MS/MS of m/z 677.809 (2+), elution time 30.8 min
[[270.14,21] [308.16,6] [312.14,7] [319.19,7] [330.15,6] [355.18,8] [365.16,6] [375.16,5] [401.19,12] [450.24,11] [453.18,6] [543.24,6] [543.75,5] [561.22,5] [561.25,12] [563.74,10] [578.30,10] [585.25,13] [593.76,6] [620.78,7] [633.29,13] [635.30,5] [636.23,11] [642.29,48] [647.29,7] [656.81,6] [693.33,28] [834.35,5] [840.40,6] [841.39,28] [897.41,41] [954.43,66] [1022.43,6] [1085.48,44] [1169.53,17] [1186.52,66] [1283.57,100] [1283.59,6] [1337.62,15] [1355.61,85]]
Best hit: APTMGGFDQMTAK, probability 99%
Mods: none; Calculated mass: 1353.6057 Da; Intensity explained: 66%; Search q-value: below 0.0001; Protein match: Phosphoesterase (CCNA_01190, A0A0H3C7I9); Residues: 280-292; Protein's organism: Caulobacter vibrioides
Annotation: b3 at 270.14, internal PTM-H2O at 312.14, y3 at 319.19, internal PTM at 330.15, b4 at 401.19, y4 at 450.24, y10(2+) at 543.24, y5 at 578.30, y11-NH3(2+) at 585.25, y11(2+) at 593.76, y12-H2O(2+) at 633.29, y12(2+) at 642.29, y6 at 693.33, y7 at 840.40, y8 at 897.41, y9 at 954.43, y10 at 1085.48, y11 at 1186.52, y12 at 1283.57

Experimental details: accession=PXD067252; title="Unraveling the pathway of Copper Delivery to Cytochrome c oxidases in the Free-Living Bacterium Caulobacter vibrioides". Material from Caulobacter vibrioides NA1000 was analysed. Sample conditions: strain: NA1000; material: whole cells. Proteins were subjected to digestion with trypsin. The instrument used was timsTOF Pro.